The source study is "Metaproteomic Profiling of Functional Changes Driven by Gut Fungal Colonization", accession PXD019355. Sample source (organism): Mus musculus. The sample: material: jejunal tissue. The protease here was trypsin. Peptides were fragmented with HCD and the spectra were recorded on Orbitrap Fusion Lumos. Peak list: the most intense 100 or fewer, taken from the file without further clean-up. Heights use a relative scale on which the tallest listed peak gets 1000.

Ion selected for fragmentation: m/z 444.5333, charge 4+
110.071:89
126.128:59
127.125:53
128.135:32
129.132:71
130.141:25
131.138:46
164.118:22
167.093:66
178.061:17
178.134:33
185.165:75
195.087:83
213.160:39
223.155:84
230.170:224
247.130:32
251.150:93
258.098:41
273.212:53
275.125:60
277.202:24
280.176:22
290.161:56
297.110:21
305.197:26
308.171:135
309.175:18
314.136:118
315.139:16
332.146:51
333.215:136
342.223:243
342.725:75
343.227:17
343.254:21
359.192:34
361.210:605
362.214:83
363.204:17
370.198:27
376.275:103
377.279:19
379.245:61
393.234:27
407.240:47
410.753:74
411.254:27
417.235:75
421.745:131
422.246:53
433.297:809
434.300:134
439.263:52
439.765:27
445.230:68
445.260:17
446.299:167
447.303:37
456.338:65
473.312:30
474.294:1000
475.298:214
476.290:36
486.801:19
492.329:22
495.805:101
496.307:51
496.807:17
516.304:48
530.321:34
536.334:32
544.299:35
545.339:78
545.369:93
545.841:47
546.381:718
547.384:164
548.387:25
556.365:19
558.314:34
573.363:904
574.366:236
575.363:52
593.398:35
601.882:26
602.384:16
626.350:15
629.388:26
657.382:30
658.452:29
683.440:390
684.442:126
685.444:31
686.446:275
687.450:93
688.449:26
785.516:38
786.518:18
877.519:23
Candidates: {"(tmt)-MIVIVLGHHLGK(tmt)": "99%"}
PTMs: a TMT 6/10/11-plex tag on the N-terminus and a TMT 6/10/11-plex tag on K12
Explained intensity: 86%
Cleavages seen: 11 of 11
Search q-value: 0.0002
Measured neutral mass: 1774.104 Da
Cleavage: one end was not made by the enzyme
Order not fixed by the main ion series: none
Peak labels: imm H (110.071), reporter (126.128), reporter (127.125), reporter (128.135), reporter (129.132), reporter (130.141), reporter (131.138), internal GH-CO (167.093), internal IV-CO (185.165), internal GH (195.087), internal IV (213.160), internal HL-CO (223.155), intact tag (230.170), internal HH-CO (247.130), internal HL (251.150), internal HH (275.125), internal LGH (308.171), internal LGH+i (309.175), internal GHH (332.146), a1 (333.215), y4^2 (342.223), y4^2+i (342.725), y4^2+2i (343.227), b1 (361.210), b1+i (362.214), y1 (376.275), y1+i (377.279), internal VLGH (407.240), y5^2 (410.753), y5^2+i (411.254), y2 (433.297), y2+i (434.300), y6^2 (439.263), y6^2+i (439.765), internal LGHH (445.230), a2 (446.299), a2+i (447.303), b2 (474.294), b2+i (475.298), y7^2 (495.805), y7^2+i (496.307), y7^2+2i (496.807), y8^2 (545.339), a3 (545.369), y8^2+i (545.841), y3 (546.381), y3+i (547.384), y3+2i (548.387), b3 (573.363), b3+i (574.366), y9^2 (601.882), y9^2+i (602.384), a4 (658.452), y4 (683.440), y4+i (684.442), y4+2i (685.444), b4 (686.446), b4+i (687.450), b4+2i (688.449), b5 (785.516), b5+i (786.518), y6 (877.519)